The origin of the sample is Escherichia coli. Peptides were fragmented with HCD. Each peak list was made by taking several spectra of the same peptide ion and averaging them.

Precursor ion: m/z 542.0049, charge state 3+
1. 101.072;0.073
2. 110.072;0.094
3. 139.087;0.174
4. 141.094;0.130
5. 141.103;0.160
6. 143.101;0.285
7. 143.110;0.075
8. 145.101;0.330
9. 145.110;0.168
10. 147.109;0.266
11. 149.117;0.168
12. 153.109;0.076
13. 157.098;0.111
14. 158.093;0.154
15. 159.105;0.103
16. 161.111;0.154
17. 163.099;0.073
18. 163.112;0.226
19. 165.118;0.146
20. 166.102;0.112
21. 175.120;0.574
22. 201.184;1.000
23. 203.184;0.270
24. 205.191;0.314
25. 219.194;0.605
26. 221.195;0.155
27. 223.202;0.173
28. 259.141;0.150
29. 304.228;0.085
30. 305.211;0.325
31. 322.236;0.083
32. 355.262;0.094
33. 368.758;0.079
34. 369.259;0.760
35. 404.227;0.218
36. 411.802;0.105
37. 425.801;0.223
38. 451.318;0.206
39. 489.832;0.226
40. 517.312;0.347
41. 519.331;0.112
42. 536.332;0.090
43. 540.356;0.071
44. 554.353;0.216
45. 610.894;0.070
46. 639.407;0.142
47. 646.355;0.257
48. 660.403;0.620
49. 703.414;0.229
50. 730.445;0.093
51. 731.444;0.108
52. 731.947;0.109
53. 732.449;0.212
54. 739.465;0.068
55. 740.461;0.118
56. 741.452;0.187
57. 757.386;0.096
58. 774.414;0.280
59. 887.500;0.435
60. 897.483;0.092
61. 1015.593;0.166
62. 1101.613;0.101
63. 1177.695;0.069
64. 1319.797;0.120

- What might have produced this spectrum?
  (itraq8)-K(itraq8)LQELGATR
P(correct): 99%
Not ruled out: -

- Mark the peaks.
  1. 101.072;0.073 Imm-Q
2. 110.072;0.094 ?
3. 139.087;0.174 ?
4. 141.094;0.130 ?
5. 141.103;0.160 ?
6. 143.101;0.285 ?
7. 143.110;0.075 ?
8. 145.101;0.330 ?
9. 145.110;0.168 ?
10. 147.109;0.266 ?
11. 149.117;0.168 ?
12. 153.109;0.076 ?
13. 157.098;0.111 ?
14. 158.093;0.154 y1-NH3
15. 159.105;0.103 ?
16. 161.111;0.154 ?
17. 163.099;0.073 ?
18. 163.112;0.226 ?
19. 165.118;0.146 ?
20. 166.102;0.112 ?
21. 175.120;0.574 y1
22. 201.184;1.000 ?
23. 203.184;0.270 ?
24. 205.191;0.314 ?
25. 219.194;0.605 ?
26. 221.195;0.155 ?
27. 223.202;0.173 ?
28. 259.141;0.150 y2-NH3
29. 304.228;0.085 ?
30. 305.211;0.325 cleaved tag
31. 322.236;0.083 ?
32. 355.262;0.094 ?
33. 368.758;0.079 ?
34. 369.259;0.760 b1++
35. 404.227;0.218 y4
36. 411.802;0.105 ?
37. 425.801;0.223 b2++
38. 451.318;0.206 ?
39. 489.832;0.226 b3++
40. 517.312;0.347 y5
41. 519.331;0.112 ?
42. 536.332;0.090 parent-NH3+++
43. 540.356;0.071 ?
44. 554.353;0.216 b4++
45. 610.894;0.070 b5++
46. 639.407;0.142 b6++
47. 646.355;0.257 y6
48. 660.403;0.620 ?
49. 703.414;0.229 ?
50. 730.445;0.093 ?
51. 731.444;0.108 ?
52. 731.947;0.109 ?
53. 732.449;0.212 ?
54. 739.465;0.068 ?
55. 740.461;0.118 ?
56. 741.452;0.187 ?
57. 757.386;0.096 y7-NH3
58. 774.414;0.280 y7
59. 887.500;0.435 y8
60. 897.483;0.092 ?
61. 1015.593;0.166 ?
62. 1101.613;0.101 ?
63. 1177.695;0.069 ?
64. 1319.797;0.120 ?